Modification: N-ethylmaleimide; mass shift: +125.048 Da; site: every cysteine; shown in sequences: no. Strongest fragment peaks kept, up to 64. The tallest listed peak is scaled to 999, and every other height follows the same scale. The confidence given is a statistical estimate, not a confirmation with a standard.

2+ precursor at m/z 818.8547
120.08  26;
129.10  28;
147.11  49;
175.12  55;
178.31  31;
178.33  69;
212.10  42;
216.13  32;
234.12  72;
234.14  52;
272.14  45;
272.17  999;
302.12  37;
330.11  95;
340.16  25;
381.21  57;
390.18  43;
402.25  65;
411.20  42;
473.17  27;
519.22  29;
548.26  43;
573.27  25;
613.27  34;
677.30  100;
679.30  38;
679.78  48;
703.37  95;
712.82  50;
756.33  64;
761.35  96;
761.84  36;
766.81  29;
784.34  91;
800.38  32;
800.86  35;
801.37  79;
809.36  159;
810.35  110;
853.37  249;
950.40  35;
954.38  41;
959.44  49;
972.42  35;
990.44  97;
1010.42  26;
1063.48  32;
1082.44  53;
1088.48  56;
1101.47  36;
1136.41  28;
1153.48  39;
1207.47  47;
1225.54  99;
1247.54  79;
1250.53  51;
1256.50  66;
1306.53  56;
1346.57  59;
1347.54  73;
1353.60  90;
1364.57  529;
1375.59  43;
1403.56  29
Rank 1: NFQEQHPEMDFSK, probability 99%
Modifications: none | Precursor mass error: -2.4 ppm | Explained intensity: 29% | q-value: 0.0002 | From protein: Nuclear movement protein nudC (FGENESH: predicted gene_2.716, A0A0K3CER4) | Precursor neutral mass: 1635.695 Da
Peaks accounted for: y1 (147.11), y2 (234.14), y3 (381.21), y6 (756.33), y7 (853.37), y8 (990.44), y10 (1247.54), y11 (1375.59), y12++ (761.84), b3 (390.18), b4 (519.22), b6 (784.34), b8 (1010.42), b10 (1256.50), b11 (1403.56), y1-H2O (129.10), y2-H2O (216.13), y8-H2O (972.42), y9-NH3 (1101.47), y11-H2O++ (679.30), y11-NH3++ (679.78), a2 (234.12), prec-NH3++ (810.35), int(PEMD) (473.17), F immonium (120.08)

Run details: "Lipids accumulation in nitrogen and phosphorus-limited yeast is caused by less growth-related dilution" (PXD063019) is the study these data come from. The study's record names Yarrowia lipolytica and Rhodotorula toruloides. Conditions of this sample: strain: IFO0880; material: cells; method: label-free data-dependent acquisition, Orbitrap Fusion Lumos. Proteins were subjected to digestion with trypsin. The experiment used HCD for fragmentation.